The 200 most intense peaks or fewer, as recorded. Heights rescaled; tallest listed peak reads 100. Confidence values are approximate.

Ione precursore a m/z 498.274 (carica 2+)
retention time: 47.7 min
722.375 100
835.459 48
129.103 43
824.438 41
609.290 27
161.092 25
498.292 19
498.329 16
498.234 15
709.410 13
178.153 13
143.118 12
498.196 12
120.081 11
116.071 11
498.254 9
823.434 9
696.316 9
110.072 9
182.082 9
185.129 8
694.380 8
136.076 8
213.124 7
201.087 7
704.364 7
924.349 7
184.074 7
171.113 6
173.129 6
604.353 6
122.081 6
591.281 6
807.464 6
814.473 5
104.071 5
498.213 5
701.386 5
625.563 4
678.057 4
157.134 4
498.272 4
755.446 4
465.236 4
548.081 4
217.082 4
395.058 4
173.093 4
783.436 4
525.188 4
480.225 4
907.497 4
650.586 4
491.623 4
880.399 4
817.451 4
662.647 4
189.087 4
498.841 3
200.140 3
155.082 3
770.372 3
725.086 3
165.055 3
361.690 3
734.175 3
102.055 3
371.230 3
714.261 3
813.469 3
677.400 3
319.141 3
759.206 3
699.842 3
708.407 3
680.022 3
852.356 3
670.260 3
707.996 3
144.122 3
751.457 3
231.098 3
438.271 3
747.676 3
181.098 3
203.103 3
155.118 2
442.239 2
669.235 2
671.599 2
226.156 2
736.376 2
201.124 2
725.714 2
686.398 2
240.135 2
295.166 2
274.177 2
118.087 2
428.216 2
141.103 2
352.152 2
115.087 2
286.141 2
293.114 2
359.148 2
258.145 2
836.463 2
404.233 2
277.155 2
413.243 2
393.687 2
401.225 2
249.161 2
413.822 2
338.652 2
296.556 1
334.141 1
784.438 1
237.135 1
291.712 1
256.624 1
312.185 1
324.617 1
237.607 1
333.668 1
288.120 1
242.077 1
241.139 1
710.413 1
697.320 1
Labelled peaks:
102.06 immonium E
136.08 immonium Y
161.09 y2
203.10 b2
274.18 y3
361.69 b6^2+
371.23 internal-EKL
465.24 b4
498.27 prec^2+
694.38 y6
704.36 b6-H2O
722.38 b6
807.46 a7
817.45 b7-H2O
835.46 b7
836.46 b7 M+1
Suggested sequence: TTVYEKLAA
Estimated confidence: 65%
Lower-ranked matches: VSSYTAIIAA (prob. 10%); TTVYKELAA (prob. 5%)
Precursor neutral mass: 994.533 Da

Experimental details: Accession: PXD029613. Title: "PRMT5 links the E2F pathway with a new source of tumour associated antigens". The sample was obtained from Homo sapiens. Recorded for this sample: strain: HCT116; material: colon cancer cells. A protease was not used on the sample before the peptides were measured. Mass spectrometer: Orbitrap Fusion Lumos.